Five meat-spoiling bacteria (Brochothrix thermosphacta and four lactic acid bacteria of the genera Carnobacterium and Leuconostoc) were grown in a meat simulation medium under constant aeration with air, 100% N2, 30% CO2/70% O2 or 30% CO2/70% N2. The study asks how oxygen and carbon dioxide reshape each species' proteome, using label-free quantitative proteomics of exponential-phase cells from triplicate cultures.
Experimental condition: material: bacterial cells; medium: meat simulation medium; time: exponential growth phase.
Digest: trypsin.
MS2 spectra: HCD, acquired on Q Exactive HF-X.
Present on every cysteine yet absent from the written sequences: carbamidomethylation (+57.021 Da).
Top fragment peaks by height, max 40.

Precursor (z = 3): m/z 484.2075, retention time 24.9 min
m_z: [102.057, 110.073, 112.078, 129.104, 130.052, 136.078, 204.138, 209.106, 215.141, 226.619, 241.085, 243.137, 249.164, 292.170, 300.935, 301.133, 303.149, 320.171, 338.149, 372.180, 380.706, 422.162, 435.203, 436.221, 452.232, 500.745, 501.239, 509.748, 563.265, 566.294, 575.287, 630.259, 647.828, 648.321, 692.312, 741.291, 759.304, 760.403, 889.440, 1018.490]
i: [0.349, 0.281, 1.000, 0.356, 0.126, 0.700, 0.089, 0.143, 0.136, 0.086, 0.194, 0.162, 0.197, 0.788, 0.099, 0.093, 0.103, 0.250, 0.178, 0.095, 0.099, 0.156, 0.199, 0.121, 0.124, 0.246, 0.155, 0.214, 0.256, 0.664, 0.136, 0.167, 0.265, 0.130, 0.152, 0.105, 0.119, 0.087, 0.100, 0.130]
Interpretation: YRDQEEAHYQ[-17.0265]E
How sure: moderate, 70%
Neutral mass: 1449.601 Da
Fragment matches:
imm. E	102.057
imm. H	110.073
y1-H2O	130.052
imm. Y	136.078
y2-H2O	241.085
b2-NH3	303.149
b2	320.171
b5-NH3²⁺	338.149
y3	422.162
b3	435.203
b4	563.265
y5	630.259
b5	692.312
y6-H2O	741.291
y6	759.304